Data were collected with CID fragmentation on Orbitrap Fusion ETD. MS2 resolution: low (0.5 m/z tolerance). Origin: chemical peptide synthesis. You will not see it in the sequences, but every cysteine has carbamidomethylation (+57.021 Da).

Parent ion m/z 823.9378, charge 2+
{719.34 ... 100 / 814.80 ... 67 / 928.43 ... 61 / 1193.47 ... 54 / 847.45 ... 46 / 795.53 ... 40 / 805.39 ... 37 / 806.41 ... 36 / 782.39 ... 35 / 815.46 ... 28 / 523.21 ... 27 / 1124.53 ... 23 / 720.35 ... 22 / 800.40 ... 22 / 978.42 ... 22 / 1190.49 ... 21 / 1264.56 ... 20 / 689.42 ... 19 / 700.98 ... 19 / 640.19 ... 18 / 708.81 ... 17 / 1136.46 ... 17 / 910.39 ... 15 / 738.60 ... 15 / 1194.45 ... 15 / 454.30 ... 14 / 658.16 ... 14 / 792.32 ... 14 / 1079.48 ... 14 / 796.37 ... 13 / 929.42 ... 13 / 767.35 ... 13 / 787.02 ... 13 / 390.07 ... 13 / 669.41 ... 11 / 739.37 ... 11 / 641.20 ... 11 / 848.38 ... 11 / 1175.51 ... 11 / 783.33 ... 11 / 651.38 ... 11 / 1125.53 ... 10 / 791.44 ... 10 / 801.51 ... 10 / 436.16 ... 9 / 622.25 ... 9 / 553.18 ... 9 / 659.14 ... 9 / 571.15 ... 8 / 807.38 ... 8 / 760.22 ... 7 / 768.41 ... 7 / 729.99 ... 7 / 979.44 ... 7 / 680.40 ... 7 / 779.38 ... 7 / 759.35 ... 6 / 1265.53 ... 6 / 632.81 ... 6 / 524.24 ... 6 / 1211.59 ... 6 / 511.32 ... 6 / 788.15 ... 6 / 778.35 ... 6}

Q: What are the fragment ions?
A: 436.16 is y3+ | 523.21 is y4+ | 622.25 is y5+ | 719.34 is y6+ | 847.45 is y7+ | 978.42 is y8+ | 1079.48 is y9+ | 1136.46 is y10+ | 1193.47 is y11+ | 1264.56 is y12+ | 632.81 is y12++ | 689.42 is y13++ | 454.30 is b5+ | 511.32 is b6+ | 669.41 is b8+ | 800.40 is b9+ | 928.43 is b10+ | 1124.53 is b12+ | 1211.59 is b13+ | 1175.51 is y11-H2O+ | 680.40 is y13-H2O++ | 729.99 is y14-H2O++ | 779.38 is y15-H2O++ | 651.38 is b8-H2O+ | 782.39 is b9-H2O+ | 910.39 is b10-H2O+ | 814.80 is parent-H2O++ | 524.24 is y4+ isotope | 720.35 is y6+ isotope | 783.33 is b9-H2O+ isotope | 801.51 is b9+ isotope | 848.38 is y7+ isotope | 929.42 is b10+ isotope | 979.44 is y8+ isotope | 1125.53 is b12+ isotope | 1194.45 is y11+ isotope | 1265.53 is y12+ isotope

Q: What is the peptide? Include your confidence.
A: AVVIAGGTMQPVSNFR
Assignment confidence: high
Competing matches: none in contention

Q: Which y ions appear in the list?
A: y3, y4, y5, y6, y7, y8, y9, y10, y11, y12 and y13.